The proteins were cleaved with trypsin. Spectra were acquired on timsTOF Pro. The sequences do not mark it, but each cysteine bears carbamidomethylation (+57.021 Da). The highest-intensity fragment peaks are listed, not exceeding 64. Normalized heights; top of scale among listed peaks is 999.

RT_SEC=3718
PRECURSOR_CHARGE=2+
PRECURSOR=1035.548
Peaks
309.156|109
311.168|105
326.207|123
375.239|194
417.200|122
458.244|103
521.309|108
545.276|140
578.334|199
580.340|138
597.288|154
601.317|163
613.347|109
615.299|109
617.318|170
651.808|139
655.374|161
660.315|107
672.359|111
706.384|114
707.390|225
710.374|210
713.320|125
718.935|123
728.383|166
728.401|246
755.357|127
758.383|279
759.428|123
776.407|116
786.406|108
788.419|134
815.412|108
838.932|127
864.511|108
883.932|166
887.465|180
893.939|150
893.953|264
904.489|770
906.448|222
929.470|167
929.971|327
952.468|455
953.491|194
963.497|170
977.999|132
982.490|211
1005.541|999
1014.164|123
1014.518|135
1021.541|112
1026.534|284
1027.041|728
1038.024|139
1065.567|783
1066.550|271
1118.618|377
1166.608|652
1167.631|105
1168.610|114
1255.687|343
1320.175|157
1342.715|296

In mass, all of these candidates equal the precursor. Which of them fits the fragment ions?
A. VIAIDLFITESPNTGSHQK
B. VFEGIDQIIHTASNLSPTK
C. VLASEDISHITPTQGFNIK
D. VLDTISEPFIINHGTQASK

Which one? C, VLASEDISHITPTQGFNIK.

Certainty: 99%
Interpreted peaks: [(1005.541, "y9"), (1065.567, "b10"), (904.489, "y8"), (1027.041, "precursor-NH3^2"), (1166.608, "b11"), (952.468, "b9"), (1118.618, "y10"), (1255.687, "y11"), (929.971, "y17^2+i"), (1342.715, "y12"), (1026.534, "precursor-H2O^2"), (893.953, "y16^2"), (728.401, "y13^2"), (710.374, "b7-H2O"), (578.334, "y5"), (953.491, "b18-H2O^2"), (887.465, "y8-NH3"), (929.470, "y17^2"), (728.383, "b7"), (597.288, "b6-H2O"), (706.384, "y6"), (615.299, "b6"), (521.309, "y4"), (815.412, "b8")]